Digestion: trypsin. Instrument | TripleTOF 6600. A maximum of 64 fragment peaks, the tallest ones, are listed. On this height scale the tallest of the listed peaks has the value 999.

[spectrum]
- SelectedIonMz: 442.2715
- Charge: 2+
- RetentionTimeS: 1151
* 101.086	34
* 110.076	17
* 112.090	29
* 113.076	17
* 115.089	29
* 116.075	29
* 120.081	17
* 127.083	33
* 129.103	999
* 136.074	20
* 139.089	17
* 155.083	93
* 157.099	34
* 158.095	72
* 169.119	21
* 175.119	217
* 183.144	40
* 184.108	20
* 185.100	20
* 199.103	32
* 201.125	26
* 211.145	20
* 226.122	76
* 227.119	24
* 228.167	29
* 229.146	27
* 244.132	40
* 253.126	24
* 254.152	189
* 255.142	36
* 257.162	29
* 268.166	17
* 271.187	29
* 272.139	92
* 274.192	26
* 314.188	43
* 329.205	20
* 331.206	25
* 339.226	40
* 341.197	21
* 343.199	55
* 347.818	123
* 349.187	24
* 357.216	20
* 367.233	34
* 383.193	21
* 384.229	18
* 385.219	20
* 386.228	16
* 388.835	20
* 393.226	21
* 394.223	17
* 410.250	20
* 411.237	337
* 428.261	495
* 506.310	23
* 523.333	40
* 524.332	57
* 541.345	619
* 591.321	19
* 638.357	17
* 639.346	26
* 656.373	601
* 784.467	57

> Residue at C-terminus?
Arginine [R].

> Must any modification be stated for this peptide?
Modifications to report: none.

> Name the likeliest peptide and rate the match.
VKDLPGVR (confidence 99%)

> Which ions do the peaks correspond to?
175.119 -> y1, 331.206 -> y3, 428.261 -> y4, 541.345 -> y5, 656.373 -> y6, 784.467 -> y7, 343.199 -> b3, 158.095 -> y1-17, 257.162 -> y2-17, 410.250 -> y4-18, 411.237 -> y4-17, 638.357 -> y6-18, 639.346 -> y6-17, 211.145 -> b2-17, 268.166 -> b5-18^2+, 155.083 -> internal PG, 254.152 -> internal PGV, 367.233 -> internal LPGV, 383.193 -> internal DLPG

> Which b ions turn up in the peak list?
b3.

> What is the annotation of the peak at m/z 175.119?
m/z 175.119 is assigned as y1, that is, the last residue (R), charge 1+.

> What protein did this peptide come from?
Small ribosomal subunit protein uS12 (rpsL, Q8NT21), residues 87 to 94.